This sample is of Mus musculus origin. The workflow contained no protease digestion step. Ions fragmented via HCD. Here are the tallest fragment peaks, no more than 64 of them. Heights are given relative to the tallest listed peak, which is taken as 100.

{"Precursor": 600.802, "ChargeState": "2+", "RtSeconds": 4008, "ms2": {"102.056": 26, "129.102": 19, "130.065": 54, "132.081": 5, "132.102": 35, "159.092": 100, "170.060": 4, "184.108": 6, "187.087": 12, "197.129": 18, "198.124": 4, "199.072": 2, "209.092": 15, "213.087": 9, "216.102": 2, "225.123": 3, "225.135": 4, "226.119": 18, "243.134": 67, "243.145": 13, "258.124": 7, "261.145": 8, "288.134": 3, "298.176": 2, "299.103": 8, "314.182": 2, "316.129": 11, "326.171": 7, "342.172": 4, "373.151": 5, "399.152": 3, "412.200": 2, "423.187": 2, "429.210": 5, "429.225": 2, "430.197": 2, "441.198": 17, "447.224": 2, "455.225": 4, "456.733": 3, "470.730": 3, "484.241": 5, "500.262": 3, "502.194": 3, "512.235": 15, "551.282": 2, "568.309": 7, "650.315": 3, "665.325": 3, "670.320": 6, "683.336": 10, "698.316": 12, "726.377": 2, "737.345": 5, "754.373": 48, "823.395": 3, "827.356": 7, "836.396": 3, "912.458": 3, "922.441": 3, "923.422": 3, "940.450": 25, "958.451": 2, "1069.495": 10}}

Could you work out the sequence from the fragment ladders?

The precursor's neutral mass is 1199.589 Da, given m/z 600.802 and charge 2+.

y-ion ladder, read starting at the C-terminus, from H2O plus a proton (19.018):
y1 132.102: +113.084 = L/I
y2 261.145: +129.043 = E
y3 447.224: +186.079 = W
y? 958.451: +511.227 = an unread stretch
From the last y ion up to MH+: 242.15 = a gap (could be E + L/I, or K + N, in either order)

With a proton (1.007) as the starting point, the b ladder from the N-terminus reads:
b2 243.145: +242.138 = a gap (could be E + L/I, or K + N, in either order)
b4 455.225: +212.080 = a gap (could be D + P, in either order)
b5 568.309: +113.084 = L/I
b6 683.336: +115.027 = D
b7 754.373: +71.037 = A
b8 940.450: +186.077 = W
b9 1069.495: +129.045 = E
How far from the last b ion to MH+ minus water? 113.09 = L/I

Sequence with mass gaps: (242.138 Da)(212.080 Da)LDAWEL. L is written for L/I.

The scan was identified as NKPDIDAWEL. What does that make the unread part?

242.138 = NK (calculated 242.138)
212.080 = PD (calculated 212.080)
Total: 1199.582 Da calculated, 1199.589 Da from the precursor.

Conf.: 99%
Fragment ions: immonium E at 102.056; y1 at 132.102; immonium W at 159.092; internal PD at 213.087; b2-H2O at 225.135; b2-NH3 at 226.119; y2-H2O at 243.134; b2 at 243.145; internal AW at 258.124; y2 at 261.145; internal WE-CO at 288.134; internal WE at 316.129; internal PDI at 326.171; b6++ at 342.172; internal DAW at 373.151; y3-H2O at 429.210; internal PDID at 441.198; y3 at 447.224; b4 at 455.225; b8++ at 470.730; internal DAWE at 502.194; internal PDIDA at 512.235; b5-NH3 at 551.282; b5 at 568.309; b6-H2O at 665.325; b6 at 683.336; internal PDIDAW at 698.316; a7 at 726.377; b7-NH3 at 737.345; b7 at 754.373; a8 at 912.458; b8-H2O at 922.441; b8-NH3 at 923.422; b8 at 940.450; y8 at 958.451; b9 at 1069.495